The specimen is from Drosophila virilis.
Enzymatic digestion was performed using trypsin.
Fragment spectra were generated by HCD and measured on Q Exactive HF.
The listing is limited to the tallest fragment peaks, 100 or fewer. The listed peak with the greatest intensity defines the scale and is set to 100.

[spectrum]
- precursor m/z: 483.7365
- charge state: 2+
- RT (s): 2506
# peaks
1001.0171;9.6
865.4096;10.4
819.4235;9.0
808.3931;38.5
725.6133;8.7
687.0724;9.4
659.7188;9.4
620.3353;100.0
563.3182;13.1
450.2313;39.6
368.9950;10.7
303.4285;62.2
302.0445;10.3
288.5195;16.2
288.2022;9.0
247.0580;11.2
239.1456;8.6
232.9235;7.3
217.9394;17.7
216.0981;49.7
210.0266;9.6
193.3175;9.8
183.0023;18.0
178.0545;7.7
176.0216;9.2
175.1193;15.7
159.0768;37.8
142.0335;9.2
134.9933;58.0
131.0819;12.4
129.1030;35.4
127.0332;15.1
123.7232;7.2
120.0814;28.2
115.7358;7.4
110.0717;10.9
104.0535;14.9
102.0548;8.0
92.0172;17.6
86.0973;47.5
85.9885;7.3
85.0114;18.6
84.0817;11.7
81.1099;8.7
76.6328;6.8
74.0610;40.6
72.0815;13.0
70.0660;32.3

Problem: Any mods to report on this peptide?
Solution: No, none to report.

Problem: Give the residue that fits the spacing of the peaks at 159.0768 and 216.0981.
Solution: Here the gap is 57.0213, a match for glycine (G) with its residue mass of 57.0215.

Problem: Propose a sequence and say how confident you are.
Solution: TGGMGLSSTR
P(correct): 99%

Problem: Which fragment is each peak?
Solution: a1 (74.0610); L/I immonium (86.0973); M immonium (104.0535); a2 (131.0819); b2 (159.0768); y1 (175.1193); b3 (216.0981); y4 (450.2313); y5 (563.3182); y6 (620.3353); y8 (808.3931); y9 (865.4096)

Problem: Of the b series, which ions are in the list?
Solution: b2 and b3.

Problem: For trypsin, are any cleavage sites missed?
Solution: None.

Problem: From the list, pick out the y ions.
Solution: y1, y4, y5, y6, y8 and y9.